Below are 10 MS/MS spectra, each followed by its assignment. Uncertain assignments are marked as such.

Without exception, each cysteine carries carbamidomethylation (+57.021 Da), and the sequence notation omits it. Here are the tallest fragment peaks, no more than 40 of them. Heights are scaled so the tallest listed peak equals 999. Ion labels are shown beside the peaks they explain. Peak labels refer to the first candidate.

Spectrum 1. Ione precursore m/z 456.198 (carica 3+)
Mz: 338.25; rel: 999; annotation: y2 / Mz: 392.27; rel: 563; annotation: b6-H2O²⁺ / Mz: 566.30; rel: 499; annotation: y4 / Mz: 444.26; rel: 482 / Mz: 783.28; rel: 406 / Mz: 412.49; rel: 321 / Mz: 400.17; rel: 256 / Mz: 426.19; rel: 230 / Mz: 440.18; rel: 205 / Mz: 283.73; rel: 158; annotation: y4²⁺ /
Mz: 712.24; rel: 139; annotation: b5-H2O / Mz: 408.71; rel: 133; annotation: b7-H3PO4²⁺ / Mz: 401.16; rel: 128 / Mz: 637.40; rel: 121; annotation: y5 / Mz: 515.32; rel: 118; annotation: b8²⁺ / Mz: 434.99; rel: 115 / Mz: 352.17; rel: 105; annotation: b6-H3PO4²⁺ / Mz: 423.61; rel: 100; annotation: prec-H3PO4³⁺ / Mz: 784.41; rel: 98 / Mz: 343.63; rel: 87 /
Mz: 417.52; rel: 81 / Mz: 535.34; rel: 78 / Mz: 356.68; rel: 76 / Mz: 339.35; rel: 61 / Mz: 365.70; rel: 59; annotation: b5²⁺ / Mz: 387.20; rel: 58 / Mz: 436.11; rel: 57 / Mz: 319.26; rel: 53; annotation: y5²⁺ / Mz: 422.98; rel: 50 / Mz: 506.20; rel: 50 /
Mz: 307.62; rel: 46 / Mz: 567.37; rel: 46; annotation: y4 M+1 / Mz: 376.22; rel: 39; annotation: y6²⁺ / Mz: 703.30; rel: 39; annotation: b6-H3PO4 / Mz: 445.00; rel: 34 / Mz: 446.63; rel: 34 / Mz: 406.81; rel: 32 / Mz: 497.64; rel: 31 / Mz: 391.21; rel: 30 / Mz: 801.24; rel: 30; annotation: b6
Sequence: ERS[Phospho]YNALDYR (secure)
Intensity explained: 51% | Measured neutral mass: 1365.572 Da

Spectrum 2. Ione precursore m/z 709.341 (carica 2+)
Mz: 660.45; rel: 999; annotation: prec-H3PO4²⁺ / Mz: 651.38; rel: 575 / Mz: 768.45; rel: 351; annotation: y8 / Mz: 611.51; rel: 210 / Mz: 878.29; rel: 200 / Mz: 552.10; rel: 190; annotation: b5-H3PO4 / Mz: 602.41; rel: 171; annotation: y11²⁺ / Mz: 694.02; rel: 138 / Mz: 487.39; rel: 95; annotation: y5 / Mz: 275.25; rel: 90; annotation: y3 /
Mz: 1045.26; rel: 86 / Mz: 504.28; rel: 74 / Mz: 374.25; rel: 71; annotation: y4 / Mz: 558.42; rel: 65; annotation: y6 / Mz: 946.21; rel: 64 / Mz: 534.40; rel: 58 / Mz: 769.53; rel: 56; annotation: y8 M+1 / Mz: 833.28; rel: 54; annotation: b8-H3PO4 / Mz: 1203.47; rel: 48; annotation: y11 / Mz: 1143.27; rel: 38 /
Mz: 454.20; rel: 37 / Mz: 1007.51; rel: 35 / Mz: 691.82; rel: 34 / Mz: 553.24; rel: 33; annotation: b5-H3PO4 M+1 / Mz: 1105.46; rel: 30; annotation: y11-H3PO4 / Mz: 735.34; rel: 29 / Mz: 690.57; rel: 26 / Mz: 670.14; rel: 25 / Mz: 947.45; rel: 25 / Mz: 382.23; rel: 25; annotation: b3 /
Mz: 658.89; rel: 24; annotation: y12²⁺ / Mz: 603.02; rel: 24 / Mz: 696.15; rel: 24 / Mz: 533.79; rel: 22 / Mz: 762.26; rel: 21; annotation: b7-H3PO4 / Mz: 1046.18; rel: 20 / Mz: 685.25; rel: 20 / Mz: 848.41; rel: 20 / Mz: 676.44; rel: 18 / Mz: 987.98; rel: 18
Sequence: TLS[Phospho]ST[Phospho]PLALVGAK (uncertain); alternatively TLS[Phospho]S[Phospho]TPLALVGAK (uncertain)
Measured neutral mass: 1416.667 Da

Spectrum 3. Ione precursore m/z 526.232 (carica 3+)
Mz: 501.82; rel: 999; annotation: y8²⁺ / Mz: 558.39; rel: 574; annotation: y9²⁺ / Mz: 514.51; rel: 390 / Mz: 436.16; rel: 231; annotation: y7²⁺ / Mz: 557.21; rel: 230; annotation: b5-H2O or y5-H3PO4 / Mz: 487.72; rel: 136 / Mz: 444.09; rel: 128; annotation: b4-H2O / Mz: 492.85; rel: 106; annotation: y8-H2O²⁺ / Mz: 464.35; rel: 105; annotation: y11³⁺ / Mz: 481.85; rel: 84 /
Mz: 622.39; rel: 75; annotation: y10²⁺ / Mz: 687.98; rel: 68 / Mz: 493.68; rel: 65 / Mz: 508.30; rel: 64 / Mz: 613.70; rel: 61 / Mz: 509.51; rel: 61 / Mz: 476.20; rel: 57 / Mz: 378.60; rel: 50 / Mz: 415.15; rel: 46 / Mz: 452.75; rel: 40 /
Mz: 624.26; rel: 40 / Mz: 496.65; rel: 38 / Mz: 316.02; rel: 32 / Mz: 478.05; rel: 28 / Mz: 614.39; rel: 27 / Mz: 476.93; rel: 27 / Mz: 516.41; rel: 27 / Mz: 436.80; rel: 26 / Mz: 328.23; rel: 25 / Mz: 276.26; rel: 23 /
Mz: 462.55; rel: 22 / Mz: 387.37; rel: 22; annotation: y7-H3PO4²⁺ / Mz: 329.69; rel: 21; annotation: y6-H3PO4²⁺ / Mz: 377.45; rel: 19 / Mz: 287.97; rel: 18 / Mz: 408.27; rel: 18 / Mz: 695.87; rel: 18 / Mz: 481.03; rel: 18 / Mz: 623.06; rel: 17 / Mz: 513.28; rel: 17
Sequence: EGFQIMDTS[Phospho]QRGK (favoured); alternatively EGFQIMDT[Phospho]SQRGK (outside chance)
Measured neutral mass: 1575.674 Da

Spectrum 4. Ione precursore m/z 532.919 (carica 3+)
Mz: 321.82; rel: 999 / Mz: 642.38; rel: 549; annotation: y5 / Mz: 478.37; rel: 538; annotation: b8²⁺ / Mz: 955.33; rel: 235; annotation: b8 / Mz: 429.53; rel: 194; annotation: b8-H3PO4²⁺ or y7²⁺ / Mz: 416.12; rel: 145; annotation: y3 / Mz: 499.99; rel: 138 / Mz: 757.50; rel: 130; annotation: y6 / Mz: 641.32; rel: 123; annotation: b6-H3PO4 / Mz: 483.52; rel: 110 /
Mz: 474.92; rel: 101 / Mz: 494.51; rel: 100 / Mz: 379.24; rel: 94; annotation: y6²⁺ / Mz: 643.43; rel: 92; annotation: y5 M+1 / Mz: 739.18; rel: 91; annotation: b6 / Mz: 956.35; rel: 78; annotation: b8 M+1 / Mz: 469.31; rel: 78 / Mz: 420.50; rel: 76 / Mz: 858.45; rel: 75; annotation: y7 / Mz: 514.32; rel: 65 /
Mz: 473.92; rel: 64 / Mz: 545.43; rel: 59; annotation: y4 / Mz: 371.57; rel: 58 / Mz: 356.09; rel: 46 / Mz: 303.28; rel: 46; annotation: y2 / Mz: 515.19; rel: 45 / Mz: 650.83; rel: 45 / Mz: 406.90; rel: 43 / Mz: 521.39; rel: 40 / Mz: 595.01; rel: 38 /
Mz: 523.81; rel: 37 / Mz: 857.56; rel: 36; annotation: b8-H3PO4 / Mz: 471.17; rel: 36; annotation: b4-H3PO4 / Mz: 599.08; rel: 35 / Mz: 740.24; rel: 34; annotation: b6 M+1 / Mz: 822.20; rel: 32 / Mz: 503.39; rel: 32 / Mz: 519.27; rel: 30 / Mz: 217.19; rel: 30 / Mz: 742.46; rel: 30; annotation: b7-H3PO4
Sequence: S[Phospho]KSWGITDPELQR (uncertain); alternatively SKS[Phospho]WGITDPELQR (outside chance)
Measured neutral mass: 1595.735 Da

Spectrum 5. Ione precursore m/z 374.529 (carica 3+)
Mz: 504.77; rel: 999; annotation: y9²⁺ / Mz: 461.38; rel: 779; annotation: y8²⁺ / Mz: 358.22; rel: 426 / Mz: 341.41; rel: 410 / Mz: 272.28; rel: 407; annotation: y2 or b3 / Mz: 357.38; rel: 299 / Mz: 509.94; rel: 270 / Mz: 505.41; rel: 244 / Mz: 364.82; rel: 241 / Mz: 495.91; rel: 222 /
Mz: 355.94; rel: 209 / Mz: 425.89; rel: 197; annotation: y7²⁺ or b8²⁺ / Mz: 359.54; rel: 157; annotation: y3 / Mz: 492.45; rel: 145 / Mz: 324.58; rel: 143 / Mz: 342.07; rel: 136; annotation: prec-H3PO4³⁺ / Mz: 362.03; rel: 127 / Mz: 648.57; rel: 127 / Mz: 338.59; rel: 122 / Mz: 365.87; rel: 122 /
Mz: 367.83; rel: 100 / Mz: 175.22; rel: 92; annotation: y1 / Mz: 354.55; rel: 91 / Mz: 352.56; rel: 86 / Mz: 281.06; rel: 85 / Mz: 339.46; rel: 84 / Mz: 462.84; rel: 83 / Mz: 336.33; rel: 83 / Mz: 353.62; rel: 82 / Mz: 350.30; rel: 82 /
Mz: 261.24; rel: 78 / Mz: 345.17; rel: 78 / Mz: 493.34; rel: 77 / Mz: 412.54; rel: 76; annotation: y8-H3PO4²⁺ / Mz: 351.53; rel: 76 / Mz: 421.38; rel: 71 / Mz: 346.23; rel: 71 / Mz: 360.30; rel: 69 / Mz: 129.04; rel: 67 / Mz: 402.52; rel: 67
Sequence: ISAPS[Phospho]VKSPR (uncertain); alternatively ISAPSVKS[Phospho]PR (uncertain); alternatively IS[Phospho]APSVKSPR (outside chance)
Measured neutral mass: 1120.565 Da

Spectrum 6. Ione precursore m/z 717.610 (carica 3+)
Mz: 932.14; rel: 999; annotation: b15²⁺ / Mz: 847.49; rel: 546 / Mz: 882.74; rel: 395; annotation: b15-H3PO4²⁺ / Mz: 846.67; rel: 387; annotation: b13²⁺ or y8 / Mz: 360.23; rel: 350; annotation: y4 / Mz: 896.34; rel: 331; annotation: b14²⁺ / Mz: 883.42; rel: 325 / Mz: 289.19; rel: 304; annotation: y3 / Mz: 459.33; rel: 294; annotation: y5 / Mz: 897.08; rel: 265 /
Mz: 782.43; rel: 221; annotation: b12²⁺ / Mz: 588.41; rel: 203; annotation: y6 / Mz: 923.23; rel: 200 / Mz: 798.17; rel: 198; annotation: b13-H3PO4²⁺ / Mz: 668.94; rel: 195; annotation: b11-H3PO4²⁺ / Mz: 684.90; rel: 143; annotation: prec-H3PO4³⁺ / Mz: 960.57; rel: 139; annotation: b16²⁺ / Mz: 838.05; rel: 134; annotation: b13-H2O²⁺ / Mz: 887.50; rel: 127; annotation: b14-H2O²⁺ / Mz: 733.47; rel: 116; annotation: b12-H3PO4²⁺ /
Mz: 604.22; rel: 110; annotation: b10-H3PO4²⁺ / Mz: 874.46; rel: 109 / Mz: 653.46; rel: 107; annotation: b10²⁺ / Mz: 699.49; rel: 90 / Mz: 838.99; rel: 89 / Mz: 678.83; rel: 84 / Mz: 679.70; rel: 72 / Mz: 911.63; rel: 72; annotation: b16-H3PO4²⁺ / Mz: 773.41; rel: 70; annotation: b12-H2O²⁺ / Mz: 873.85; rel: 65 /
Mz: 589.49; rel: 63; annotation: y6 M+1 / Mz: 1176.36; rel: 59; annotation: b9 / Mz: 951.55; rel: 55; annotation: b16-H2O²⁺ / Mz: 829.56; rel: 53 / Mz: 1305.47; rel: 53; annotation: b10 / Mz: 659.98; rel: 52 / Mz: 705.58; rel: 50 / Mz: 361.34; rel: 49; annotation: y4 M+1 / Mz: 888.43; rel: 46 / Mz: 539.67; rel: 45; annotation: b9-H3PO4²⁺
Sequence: SNRYS[Phospho]DEDEEEEEVAGGR (uncertain); alternatively S[Phospho]NRYSDEDEEEEEVAGGR (uncertain)
Measured neutral mass: 2149.808 Da

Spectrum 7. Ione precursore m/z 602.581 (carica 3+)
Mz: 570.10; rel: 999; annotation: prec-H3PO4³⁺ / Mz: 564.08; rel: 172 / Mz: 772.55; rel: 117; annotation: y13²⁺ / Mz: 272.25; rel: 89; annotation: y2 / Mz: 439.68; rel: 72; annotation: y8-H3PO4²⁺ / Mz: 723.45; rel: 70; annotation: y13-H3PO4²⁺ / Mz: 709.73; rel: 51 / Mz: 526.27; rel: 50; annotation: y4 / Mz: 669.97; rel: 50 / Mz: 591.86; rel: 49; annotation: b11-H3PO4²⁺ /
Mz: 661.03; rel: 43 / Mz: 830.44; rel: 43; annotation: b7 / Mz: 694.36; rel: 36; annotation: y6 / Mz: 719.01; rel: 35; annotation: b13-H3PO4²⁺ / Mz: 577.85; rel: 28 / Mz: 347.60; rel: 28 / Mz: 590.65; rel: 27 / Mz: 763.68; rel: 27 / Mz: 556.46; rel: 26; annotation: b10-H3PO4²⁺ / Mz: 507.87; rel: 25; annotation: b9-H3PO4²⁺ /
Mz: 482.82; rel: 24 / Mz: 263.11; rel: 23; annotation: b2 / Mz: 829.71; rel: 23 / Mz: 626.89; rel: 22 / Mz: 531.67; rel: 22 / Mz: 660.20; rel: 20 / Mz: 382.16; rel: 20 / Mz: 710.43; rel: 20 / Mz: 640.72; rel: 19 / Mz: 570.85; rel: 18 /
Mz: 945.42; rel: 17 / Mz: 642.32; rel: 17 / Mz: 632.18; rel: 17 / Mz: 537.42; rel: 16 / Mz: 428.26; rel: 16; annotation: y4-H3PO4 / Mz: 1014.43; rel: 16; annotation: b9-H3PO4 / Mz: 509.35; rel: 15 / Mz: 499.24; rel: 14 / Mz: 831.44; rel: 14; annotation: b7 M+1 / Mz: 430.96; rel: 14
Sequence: FDFLHGIDS[Phospho]PASS[Phospho]PR (probable); alternatively FDFLHGIDS[Phospho]PAS[Phospho]SPR (outside chance)
Intensity explained: 70% | Measured neutral mass: 1804.721 Da

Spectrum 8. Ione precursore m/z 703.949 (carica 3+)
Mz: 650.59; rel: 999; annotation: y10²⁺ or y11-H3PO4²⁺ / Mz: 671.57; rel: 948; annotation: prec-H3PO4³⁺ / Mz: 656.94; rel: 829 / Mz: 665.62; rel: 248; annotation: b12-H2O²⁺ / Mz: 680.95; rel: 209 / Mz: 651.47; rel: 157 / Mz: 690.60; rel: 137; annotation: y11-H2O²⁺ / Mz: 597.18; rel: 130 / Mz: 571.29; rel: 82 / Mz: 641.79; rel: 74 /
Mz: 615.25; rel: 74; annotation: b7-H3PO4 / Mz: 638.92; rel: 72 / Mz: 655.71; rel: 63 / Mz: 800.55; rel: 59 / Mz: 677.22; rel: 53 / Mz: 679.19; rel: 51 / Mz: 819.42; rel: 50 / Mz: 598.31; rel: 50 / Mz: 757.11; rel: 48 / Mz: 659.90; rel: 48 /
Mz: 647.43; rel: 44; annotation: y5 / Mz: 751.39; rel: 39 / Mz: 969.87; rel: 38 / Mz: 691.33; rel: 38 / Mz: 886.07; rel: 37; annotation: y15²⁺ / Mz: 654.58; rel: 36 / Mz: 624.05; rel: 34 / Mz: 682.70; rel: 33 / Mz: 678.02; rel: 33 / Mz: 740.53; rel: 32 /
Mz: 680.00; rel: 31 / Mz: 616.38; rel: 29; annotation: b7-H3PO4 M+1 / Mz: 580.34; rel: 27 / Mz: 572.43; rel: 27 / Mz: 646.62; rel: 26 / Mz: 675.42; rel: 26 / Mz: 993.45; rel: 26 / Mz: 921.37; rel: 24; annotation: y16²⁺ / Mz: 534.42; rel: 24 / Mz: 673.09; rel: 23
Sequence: TS[Phospho]AGNSDPRTS[Phospho]NDLEMVR (uncertain); alternatively T[Phospho]SAGNSDPRTS[Phospho]NDLEMVR (outside chance); alternatively TS[Phospho]AGNSDPRT[Phospho]SNDLEMVR (outside chance); alternatively T[Phospho]SAGNSDPRT[Phospho]SNDLEMVR (outside chance)
Measured neutral mass: 2108.825 Da

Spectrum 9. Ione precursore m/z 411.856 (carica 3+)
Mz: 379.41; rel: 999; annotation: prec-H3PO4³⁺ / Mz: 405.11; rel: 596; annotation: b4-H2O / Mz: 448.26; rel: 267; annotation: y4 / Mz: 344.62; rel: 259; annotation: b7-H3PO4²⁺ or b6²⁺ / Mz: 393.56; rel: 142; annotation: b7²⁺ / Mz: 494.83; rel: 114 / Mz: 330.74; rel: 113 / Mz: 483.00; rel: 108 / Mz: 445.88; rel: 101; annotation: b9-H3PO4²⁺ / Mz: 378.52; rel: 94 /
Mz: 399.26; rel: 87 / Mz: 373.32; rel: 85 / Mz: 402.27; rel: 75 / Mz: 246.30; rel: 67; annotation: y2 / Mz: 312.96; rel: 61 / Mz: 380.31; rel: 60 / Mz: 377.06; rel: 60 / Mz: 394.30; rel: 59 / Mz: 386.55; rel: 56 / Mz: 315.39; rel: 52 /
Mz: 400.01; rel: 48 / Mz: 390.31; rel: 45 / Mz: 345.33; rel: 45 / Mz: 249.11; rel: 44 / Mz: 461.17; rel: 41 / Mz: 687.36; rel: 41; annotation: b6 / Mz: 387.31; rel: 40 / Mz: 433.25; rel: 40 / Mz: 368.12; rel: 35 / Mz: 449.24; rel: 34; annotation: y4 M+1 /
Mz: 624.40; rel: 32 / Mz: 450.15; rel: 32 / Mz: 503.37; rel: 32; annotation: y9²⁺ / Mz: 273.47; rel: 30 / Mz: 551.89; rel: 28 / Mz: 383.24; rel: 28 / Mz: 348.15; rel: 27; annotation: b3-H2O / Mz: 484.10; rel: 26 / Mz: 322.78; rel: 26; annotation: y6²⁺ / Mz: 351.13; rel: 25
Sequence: DLHGS[Phospho]PVSDVK (favoured)
Measured neutral mass: 1232.546 Da

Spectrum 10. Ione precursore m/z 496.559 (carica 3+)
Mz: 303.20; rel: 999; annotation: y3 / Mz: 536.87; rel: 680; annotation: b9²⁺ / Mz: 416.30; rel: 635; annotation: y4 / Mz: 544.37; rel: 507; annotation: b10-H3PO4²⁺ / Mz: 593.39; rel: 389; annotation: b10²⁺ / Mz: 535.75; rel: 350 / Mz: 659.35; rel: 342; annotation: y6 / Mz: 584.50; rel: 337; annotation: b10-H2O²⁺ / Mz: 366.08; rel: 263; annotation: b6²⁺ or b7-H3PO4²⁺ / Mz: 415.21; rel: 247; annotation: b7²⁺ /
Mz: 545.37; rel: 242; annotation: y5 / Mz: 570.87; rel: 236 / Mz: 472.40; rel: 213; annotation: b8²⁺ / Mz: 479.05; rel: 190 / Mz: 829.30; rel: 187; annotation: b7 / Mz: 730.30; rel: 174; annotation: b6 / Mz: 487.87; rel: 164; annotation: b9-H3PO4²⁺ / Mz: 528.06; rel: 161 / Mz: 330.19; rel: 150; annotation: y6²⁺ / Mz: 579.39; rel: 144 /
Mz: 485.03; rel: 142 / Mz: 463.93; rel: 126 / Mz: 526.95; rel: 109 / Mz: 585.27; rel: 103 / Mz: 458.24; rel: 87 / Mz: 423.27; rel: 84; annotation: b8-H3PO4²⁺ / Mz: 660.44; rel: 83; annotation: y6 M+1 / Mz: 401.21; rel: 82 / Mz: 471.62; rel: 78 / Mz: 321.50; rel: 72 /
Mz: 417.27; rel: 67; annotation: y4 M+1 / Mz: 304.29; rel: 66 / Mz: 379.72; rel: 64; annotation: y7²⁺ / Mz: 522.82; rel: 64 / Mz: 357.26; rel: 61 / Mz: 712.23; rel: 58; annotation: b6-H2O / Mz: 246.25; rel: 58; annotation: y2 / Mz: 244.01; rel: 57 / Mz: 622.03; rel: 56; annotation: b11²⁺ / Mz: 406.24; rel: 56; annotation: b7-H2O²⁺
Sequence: SRS[Phospho]FGDVNEIGAR (favoured); alternatively S[Phospho]RSFGDVNEIGAR (outside chance)
Measured neutral mass: 1486.655 Da

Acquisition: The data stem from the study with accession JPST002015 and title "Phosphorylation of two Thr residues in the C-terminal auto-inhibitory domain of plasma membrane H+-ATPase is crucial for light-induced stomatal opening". Material from Arabidopsis thaliana was analysed. enzyme=trypsin. Source instrument: LTQ Orbitrap. Fragment m/z values are accurate only to about 0.5.